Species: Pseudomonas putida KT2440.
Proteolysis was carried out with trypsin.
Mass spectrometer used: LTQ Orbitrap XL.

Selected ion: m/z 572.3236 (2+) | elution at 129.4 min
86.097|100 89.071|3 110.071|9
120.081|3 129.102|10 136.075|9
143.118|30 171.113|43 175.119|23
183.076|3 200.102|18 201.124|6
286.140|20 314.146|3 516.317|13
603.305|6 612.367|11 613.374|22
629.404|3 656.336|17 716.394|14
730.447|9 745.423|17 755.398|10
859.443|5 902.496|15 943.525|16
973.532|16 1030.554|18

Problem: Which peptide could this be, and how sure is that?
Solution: LGAGDTLLIDR (0.99)

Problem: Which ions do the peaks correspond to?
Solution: 86.097 = immonium L/I | 171.113 = b2 | 143.118 = a2 | 175.119 = y1 | 1030.554 = y10 | 973.532 = y9 | 902.496 = y8 | 516.317 = y4 | 612.367 = y5-NH3 | 730.447 = y6 | 629.404 = y5

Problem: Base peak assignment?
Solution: m/z 86.097 is identified as immonium L/I, representing the immonium ion of leucine or isoleucine.

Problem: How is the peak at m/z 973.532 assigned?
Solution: m/z 973.532 is assigned as y9, that is, the last 9 residues (AGDTLLIDR), charge 1+.